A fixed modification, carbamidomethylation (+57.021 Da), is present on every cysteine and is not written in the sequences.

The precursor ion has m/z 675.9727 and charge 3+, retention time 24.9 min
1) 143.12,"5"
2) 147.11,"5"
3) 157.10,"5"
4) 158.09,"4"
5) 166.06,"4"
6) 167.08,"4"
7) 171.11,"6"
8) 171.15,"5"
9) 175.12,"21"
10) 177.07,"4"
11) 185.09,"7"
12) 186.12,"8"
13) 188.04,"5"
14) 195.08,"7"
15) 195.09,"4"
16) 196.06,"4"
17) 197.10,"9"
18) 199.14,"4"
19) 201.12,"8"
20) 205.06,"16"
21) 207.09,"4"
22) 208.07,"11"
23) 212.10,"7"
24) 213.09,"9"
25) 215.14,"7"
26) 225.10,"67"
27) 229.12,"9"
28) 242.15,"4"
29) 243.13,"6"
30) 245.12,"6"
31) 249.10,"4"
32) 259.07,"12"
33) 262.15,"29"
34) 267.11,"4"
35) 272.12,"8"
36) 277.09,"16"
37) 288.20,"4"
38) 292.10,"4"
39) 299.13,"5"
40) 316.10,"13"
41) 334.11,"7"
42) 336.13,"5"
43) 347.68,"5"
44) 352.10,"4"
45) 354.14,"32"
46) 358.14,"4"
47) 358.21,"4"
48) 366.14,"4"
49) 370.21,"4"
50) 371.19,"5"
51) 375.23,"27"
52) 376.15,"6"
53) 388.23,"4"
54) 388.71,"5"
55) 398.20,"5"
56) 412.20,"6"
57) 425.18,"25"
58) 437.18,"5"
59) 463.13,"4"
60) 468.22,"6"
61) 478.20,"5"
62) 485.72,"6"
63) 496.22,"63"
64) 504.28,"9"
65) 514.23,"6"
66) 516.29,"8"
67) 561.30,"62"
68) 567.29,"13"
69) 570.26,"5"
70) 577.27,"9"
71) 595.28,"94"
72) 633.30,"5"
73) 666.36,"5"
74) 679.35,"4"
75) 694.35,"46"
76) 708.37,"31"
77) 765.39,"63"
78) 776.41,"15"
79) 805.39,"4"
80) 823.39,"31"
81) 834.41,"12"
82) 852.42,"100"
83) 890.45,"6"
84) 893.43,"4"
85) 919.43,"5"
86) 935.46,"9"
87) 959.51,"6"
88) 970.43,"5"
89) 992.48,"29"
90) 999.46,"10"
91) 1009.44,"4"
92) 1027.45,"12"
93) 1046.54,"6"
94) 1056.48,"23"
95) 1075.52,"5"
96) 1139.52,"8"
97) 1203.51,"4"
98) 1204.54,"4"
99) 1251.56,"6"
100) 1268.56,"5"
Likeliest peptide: SHEAAVVEM(ox)GM(ox)SGFGEISR (99%)
Modifications: oxidation on M9 and oxidation on M11 | Intensity explained: 84% | Bond coverage: 17 of 18 | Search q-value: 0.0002 | Protein: UDP-N-acetylmuramoyl-tripeptide--D-alanyl-D-alanine ligase (murF, A3DE30) | Location: 155-173
Marked peaks: 143.12 (int AV-CO); 158.09 (y1-NH3); 171.11 (int AV); 171.15 (int VV-CO); 175.12 (y1); 177.07 (int M(ox)G-CO); 197.10 (a2); 199.14 (int VV); 201.12 (int IS); 205.06 (int M(ox)G); 207.09 (b2-H2O); 215.14 (int EI-CO); 225.10 (b2); 229.12 (int VE); 242.15 (int AAV); 243.13 (int EI); 245.12 (y2-NH3); 249.10 (int HE-H2O); 259.07 (int EM(ox)-H2O); 262.15 (y2); 267.11 (int HE); 272.12 (int EAA); 277.09 (int EM(ox)); 292.10 (int GM(ox)S); 316.10 (int EM(ox)G-H2O); 334.11 (int EM(ox)G); 336.13 (b3-H2O); 347.68 (b7²⁺); 352.10 (int M(ox)GM(ox)); 354.14 (b3); 358.14 (int VEM(ox)-H2O); 358.21 (y3-NH3); 371.19 (int EAAV); 375.23 (y3); 376.15 (int VEM(ox)); 412.20 (b8²⁺); 425.18 (b4); 468.22 (a5); 478.20 (b5-H2O); 485.72 (b9²⁺); 496.22 (b5); 504.28 (y4); 514.23 (b10²⁺); 561.30 (y5); 567.29 (a6); 577.27 (b6-H2O); 595.28 (b6); 666.36 (a7); 694.35 (b7); 708.37 (y6); 765.39 (y7); 805.39 (b8-H2O); 823.39 (b8); 834.41 (y8-H2O); 852.42 (y8); 935.46 (y9-CH4SO); 970.43 (b9); 992.48 (y10-CH4SO); 999.46 (y9); 1009.44 (b10-H2O); 1027.45 (b10); 1056.48 (y10); 1139.52 (y11-CH4SO); 1203.51 (y11); 1268.56 (y12-CH4SO)

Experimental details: Experimental condition: organism: SEM1b microbial consortium (Ruminiclostridium thermocellum, Coprothermobacter proteolyticus, Methanothermobacter thermautotrophicus and others); material: cells from culture; medium: spruce cellulose medium; time: 23 h. Proteins were digested with trypsin. Acquisition: HCD on Q Exactive.